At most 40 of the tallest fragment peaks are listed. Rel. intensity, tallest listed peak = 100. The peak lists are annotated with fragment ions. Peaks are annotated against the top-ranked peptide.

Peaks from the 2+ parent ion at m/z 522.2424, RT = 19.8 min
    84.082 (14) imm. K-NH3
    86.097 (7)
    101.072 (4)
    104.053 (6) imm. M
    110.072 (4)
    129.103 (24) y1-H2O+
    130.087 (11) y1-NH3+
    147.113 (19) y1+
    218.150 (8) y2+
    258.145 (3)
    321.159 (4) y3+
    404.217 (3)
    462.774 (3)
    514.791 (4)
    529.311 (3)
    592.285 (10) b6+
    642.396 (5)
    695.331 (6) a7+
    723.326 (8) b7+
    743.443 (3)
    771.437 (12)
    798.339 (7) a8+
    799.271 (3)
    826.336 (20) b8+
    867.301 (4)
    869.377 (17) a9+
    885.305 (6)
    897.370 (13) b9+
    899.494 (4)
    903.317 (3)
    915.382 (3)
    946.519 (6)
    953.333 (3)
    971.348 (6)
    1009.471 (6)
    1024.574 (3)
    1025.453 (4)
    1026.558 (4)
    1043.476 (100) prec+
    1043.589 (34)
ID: RAYGGSMCAK (prob. 90%)
Mods: none; Monoisotopic mass: 1042.4688 Da; Precursor error: +1.4 ppm; Intensity explained: 66%; Bonds covered: 4 of 9; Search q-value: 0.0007

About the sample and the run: Sampled organism(s): Homo sapiens. Survey of the MHC class I immunopeptidome of primary high-grade serous ovarian cancer tumors to find tumor-specific antigens, including those from non-exonic and aberrantly expressed sequences. Each tumor was analysed separately, with some tumors injected twice; there are no treatment or control groups. Experimental condition: material: ovarian tumor tissue; clinical group: high-grade serous ovarian carcinoma; extract: MHC class I immunoprecipitated peptides (W6/32). Note that the peptides were measured with no protease digestion. MS used: Q Exactive HF.